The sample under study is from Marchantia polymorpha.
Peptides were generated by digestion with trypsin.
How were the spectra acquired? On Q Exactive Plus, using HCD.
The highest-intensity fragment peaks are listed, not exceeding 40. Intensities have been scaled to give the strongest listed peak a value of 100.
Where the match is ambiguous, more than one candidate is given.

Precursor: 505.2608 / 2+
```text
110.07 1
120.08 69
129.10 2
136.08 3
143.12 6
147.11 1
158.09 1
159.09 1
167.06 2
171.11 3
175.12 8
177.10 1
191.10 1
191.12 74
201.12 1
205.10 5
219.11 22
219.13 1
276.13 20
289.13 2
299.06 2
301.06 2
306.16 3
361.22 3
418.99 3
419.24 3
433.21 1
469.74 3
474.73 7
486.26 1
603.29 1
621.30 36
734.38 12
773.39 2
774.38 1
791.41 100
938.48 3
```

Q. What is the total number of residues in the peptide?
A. Its length is 9 residues.

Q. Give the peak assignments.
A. 175.12 y1 +R, 306.16 y2 +M, 419.24 y3 +I, 621.30 y5 +DS, 734.38 y6 +L, 791.41 y7 +G, 938.48 y8 +F, 469.74 y8²⁺, 219.11 b2 +AF, 276.13 b3 +G, 158.09 y1-NH3, 289.13 y2-NH3, 603.29 y5-H2O, 773.39 y7-H2O, 774.38 y7-NH3, 191.12 a2, 143.12 internal GL-CO, 171.11 internal GL, 177.10 internal FG-CO, 201.12 internal SI, 205.10 internal FG, 433.21 internal FGLD, 120.08 Imm-F

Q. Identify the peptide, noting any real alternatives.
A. AFGLDSIMR [near certain, 99%]